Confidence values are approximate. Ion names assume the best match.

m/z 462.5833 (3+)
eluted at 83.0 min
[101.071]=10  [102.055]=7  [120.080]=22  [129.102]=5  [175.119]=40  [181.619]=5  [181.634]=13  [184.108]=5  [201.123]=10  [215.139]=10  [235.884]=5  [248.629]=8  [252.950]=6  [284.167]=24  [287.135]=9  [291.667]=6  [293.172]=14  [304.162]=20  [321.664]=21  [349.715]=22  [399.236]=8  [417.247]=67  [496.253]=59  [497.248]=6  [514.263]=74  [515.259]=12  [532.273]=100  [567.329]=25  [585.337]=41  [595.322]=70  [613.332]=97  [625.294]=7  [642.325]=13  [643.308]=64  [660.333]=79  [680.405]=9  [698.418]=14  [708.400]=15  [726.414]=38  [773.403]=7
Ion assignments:
ion	m/z
immonium Q	101.071
a1	102.055
y1	175.119
a2	215.139
b4-18^2	248.629
y2-17	287.135
y2	304.162
y5-18^2	321.664
b3	399.236
y3	417.247
b4-18	496.253
b4	514.263
y4	532.273
a5	585.337
b5-18	595.322
b5	613.332
y5-18	642.325
y5-17	643.308
y5	660.333
a6	698.418
b6-18	708.400
b6	726.414
Hits:
  ELRDVLQDLER (99%)
Modified residues: none
Formula: C58H100N18O21
Mass error: -2.1 ppm
Matched intensity: 81%
Bond coverage: 8 of 10
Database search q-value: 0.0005
Neutral mass: 1384.728 Da

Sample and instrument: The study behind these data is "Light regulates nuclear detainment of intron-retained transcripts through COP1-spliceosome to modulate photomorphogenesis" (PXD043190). Species: Arabidopsis thaliana. The sample: genotype: DCS3 overexpression (HA tag); treatment: immunoprecipitation bait DCS3 (HA tag). The enzyme used for digestion was trypsin. Instrument: Orbitrap Fusion (fragmentation by HCD).